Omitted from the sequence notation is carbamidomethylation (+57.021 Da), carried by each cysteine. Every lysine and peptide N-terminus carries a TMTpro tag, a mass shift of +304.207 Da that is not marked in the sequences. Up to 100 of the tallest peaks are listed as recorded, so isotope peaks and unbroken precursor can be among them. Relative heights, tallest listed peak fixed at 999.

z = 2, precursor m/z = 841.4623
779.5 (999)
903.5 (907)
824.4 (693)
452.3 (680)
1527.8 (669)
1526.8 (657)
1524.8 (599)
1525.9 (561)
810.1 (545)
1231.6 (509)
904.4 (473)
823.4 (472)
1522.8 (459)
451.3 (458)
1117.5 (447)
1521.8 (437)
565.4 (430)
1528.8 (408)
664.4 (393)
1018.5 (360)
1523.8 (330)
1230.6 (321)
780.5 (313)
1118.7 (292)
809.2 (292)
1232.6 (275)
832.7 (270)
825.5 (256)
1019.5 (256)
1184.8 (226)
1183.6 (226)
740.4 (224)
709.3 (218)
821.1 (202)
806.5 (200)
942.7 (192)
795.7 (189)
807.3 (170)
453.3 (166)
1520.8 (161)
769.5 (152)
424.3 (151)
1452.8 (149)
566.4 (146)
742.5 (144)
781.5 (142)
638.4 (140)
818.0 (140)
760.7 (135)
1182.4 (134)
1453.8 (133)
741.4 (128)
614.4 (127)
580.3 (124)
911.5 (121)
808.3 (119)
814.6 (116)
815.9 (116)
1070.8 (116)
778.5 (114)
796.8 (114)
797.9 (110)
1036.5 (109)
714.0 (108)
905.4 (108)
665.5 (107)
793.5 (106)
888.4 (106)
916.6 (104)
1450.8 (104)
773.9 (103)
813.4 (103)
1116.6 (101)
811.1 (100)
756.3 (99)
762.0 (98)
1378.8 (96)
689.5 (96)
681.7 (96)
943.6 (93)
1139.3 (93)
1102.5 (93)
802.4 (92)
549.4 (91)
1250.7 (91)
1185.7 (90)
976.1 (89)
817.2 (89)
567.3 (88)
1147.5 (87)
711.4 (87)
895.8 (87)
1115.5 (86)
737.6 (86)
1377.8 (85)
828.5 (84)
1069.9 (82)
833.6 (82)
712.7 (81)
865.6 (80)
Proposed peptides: {"FIVDYCEK": "99%"}
Error: +3.5 ppm
Bonds covered: 7 of 7
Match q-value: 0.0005
Organism: Homo sapiens
Fragment ions: 451.3 y1+, 580.3 y2+, 740.4 y3+, 903.5 y4+, 1018.5 y5+, 1117.5 y6+, 1230.6 y7+, 452.3 b1+, 565.4 b2+, 664.4 b3+, 779.5 b4+, 942.7 b5+, 1102.5 b6+, 1231.6 b7+, 424.3 a1+, 832.7 p-H2O++, 453.3 b1+ 13C, 566.4 b2+ 13C, 665.5 b3+ 13C, 741.4 y3+ 13C, 780.5 b4+ 13C, 904.4 y4+ 13C, 943.6 b5+ 13C, 1019.5 y5+ 13C, 1118.7 y6+ 13C, 1232.6 b7+ 13C

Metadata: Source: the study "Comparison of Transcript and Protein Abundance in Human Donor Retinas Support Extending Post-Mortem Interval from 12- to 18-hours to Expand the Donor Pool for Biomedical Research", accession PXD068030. Sample organism: Homo sapiens. The protein sample was treated with trypsin for digestion. Acquisition: CID on Orbitrap Eclipse. MS2 resolution: low (0.5 m/z tolerance).